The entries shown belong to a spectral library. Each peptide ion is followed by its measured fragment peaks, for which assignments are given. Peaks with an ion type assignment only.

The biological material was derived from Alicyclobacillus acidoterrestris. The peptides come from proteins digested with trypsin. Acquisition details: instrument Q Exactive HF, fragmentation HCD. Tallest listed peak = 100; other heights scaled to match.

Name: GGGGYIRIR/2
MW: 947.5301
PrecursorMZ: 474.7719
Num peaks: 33
112.087 6 imm R-NH3
115.050 21 b2
136.076 41 imm Y
158.092 8 y1-NH3
172.072 14 b3
175.119 67 y1
201.098 8 a4
229.093 18 b4
278.113 5 int. GGY
288.203 19 y2
335.135 6 int. GGGY
352.216 12 y5-NH3++
364.161 38 a5
380.727 5 y6-NH3++
389.241 5 y6++
392.157 16 b5
409.239 10 y7-NH3++
417.749 18 y7++
427.277 52 y3-NH3
437.748 6 y8-NH3++
444.304 5 y3
446.261 16 y8++
465.768 16 precursor-H2O++
466.263 16 precursor-NH3++
540.361 100 y4-NH3
557.386 6 y4
661.342 42 b7
703.426 37 y5-NH3
746.432 29 a8
760.447 36 y6-NH3
774.422 15 b8
817.468 33 y7-NH3
834.491 6 y7
Confidence: 99%